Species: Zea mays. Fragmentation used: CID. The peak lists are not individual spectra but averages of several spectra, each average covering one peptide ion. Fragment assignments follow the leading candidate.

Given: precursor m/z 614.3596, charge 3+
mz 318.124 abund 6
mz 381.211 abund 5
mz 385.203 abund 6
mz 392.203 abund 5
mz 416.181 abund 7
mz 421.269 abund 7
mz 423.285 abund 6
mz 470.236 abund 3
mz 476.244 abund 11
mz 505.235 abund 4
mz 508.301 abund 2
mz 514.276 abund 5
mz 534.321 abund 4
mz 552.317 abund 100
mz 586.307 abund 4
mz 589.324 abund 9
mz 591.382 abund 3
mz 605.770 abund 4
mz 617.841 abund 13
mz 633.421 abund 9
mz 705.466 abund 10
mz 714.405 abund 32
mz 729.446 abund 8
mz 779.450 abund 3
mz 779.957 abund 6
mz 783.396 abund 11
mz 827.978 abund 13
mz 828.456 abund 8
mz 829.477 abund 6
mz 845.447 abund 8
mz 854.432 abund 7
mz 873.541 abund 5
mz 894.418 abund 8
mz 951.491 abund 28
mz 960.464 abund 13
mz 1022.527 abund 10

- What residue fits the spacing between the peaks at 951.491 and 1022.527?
  Spacing 71.036 -> alanine (A), residue mass 71.037.

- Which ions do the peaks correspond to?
  589.324  y5
783.396  y7
392.203  y7++
854.432  y8
951.491  y9
476.244  y9++
1022.527  y10
617.841  y12++
779.450  y15++
827.978  y16++
552.317  y16+++
381.211  b4
423.285  int(PLIV)
633.421  int(PPLIVI)

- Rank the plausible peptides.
  #1 VSPPLIVIAPAGHVESVR (0.99)